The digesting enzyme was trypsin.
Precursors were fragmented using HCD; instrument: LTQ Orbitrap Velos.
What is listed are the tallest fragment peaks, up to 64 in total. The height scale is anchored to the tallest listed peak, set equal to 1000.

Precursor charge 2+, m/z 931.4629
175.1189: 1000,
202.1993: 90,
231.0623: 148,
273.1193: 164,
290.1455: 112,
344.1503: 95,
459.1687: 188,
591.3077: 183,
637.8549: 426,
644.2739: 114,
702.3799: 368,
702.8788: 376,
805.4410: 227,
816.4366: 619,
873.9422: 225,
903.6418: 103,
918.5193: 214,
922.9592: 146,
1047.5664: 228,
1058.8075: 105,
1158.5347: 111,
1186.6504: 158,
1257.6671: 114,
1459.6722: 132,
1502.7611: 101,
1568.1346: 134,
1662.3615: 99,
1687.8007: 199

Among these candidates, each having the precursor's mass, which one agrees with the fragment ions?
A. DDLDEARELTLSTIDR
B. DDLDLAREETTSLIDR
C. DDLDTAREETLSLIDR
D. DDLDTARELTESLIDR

DDLDEARELTLSTIDR (A). Counting the matched b and y ions gives 16 for A, 12 for B, 10 for C and 10 for D.

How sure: secure
Assignments:
y1: 175.1189
b2: 231.0623
y2-NH3: 273.1193
y2: 290.1455
b3: 344.1503
b4: 459.1687
y5: 591.3077
y11 2+: 637.8549
y12 2+: 702.3799
y12 2+ 13C: 702.8788
y7: 805.4410
y14 2+: 816.4366
y15 2+: 873.9422
y8: 918.5193
parent-NH3 2+: 922.9592
y9: 1047.5664
b10: 1158.5347
y10-NH3: 1186.6504
y11-NH3: 1257.6671
b13: 1459.6722
b15: 1687.8007